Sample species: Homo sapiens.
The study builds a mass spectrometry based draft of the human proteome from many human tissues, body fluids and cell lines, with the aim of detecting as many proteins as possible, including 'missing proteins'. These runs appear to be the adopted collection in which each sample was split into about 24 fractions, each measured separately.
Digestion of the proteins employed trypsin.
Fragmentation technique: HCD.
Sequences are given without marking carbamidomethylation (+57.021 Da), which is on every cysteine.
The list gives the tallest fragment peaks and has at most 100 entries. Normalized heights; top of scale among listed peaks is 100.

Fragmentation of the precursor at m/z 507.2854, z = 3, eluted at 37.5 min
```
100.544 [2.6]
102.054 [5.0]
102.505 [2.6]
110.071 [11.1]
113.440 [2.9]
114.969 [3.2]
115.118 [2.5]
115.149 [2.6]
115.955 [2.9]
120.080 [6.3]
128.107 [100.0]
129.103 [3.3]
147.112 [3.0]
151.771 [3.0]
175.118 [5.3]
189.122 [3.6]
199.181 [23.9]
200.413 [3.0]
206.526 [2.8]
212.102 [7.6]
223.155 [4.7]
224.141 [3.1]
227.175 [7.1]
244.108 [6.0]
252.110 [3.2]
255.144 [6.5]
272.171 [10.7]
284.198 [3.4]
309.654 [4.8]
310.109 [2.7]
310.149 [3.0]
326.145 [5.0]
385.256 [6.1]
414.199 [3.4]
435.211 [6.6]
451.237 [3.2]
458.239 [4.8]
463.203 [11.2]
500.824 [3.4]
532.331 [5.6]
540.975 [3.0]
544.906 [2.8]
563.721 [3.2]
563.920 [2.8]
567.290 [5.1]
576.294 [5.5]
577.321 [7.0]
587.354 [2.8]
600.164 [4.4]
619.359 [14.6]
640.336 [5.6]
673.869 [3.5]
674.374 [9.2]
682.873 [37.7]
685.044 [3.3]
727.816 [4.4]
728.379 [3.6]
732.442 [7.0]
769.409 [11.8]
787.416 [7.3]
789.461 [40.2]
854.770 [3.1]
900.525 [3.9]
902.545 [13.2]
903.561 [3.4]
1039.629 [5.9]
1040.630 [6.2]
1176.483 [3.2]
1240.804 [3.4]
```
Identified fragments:
y1	175.118
y2	272.171
y3	385.256
y4	532.331
y5	619.359
y6	732.442
y7	789.461
y8	902.545
y10^2	577.321
y12^2	682.873
b5^2	309.654
y2-17	255.144
y12-18^2	673.869
y12-17^2	674.374
a1	128.107
internal PN	212.102
internal NH	252.110
internal IGI	284.198
internal PNN	326.145
internal PNNH	463.203
Imm-H	110.071
Imm-F	120.080
Sequence: [+42.0106]-LPNNHIGISFIPR
Match confidence: 0.99
Mods: acetylation on the N-terminus
Elemental formula: C70H110N20O18
Explained intensity: 60%
Precursor neutral mass: 1518.834 Da
Residues whose order the peaks leave open: P2-N3, N4-H5